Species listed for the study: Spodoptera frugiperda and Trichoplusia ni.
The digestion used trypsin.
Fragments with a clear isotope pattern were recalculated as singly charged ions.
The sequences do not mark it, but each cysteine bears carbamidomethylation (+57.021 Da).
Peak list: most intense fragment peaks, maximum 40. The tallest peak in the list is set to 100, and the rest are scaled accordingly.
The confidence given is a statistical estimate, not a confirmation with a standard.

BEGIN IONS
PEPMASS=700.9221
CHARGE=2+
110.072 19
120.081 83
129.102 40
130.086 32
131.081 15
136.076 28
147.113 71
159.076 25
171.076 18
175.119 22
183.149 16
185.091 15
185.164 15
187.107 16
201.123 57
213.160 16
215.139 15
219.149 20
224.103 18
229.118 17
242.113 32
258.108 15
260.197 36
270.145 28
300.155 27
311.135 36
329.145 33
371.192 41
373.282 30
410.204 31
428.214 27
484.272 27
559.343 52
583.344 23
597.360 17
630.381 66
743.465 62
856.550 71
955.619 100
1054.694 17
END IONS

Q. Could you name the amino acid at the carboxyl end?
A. That is lysine (K).

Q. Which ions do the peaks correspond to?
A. 147.113 y1 +K; 260.197 y2 +L; 373.282 y3 +L; 559.343 y5 +GE; 630.381 y6 +A; 743.465 y7 +L; 856.550 y8 +I; 955.619 y9 +V; 1054.694 y10 +V; 159.076 b2 +GT; 129.102 y1-H2O; 130.086 y1-NH3; 242.113 b3-H2O; 329.145 b4-H2O; 428.214 b5-H2O; 131.081 a2; 185.164 internal-VI-CO; 187.107 internal-SV; 213.160 internal-VI; 258.108 internal-AGE; 300.155 internal-GEL; 371.192 internal-LAGE

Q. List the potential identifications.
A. GTTSVVILAGELLK - secure

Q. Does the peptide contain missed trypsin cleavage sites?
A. None were missed.